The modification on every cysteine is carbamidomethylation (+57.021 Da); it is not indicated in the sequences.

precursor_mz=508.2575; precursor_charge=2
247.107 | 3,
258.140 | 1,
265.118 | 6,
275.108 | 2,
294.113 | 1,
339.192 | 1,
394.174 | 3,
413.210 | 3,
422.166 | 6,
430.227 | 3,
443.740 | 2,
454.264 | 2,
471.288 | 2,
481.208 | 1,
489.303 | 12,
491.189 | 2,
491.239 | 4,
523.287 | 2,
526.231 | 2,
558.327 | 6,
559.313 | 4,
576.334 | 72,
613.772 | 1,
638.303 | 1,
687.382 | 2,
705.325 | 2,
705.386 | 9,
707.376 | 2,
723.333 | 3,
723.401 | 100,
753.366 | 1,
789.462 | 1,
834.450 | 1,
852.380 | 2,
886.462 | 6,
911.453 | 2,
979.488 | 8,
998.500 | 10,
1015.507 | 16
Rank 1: EYFSK[hydroxyisobutyryl]QK
Posterior probability: 90%
Close rivals: none
Modifications: hydroxyisobutyrylation on K5
Calculated mass: 1014.5022 Da
Precursor error: -1.7 ppm
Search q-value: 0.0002
Taxon: Mus musculus
Residues whose order the peaks leave open: K5-K7
Identified fragments:
* 265.118 = a2+
* 422.166 = b3-H2O+
* 430.227 = internal SK[hydroxyisobutyryl]Q
* 443.740 = y6++
* 471.288 = y3-H2O+
* 489.303 = y3+
* 558.327 = y4-H2O+
* 559.313 = y4-NH3+
* 576.334 = y4+
* 705.386 = y5-H2O+
* 723.333 = b5-H2O+
* 723.401 = y5+
* 852.380 = b6-NH3+
* 886.462 = y6+
* 1015.507 = precursor+

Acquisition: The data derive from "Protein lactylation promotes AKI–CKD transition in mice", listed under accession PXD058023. The sample was prepared from Mus musculus. Recorded for this sample: material: kidney. Proteins were proteolysed with trypsin. Data acquired on timsTOF Pro. Multiply charged fragments may be listed at their singly charged m/z, since the data were charge-deconvoluted.